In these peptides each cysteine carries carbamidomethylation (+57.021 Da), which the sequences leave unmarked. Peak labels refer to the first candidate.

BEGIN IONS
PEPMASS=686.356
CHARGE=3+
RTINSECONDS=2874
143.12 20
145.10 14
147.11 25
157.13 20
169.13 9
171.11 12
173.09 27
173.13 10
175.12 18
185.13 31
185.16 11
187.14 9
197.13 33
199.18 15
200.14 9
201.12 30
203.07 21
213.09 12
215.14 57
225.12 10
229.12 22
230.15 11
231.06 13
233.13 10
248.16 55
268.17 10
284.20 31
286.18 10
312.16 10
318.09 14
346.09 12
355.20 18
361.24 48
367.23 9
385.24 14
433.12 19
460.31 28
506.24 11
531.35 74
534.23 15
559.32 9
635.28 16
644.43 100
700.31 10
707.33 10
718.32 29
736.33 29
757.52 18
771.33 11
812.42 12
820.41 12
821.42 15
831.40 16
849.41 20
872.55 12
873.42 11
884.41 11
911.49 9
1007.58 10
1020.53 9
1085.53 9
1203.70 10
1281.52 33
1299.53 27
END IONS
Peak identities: no ion series assigned
First choice: none found
Neutral mass: 2056.046 Da

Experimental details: The sample is from Aliivibrio salmonicida LFI1238. Experimental condition: strain: LFI1238; medium: minimal medium with 1% beta-chitin as sole carbon source; time: mid-exponential phase. Peptides were generated by digestion with trypsin. Instrument: Q Exactive; fragmentation: HCD.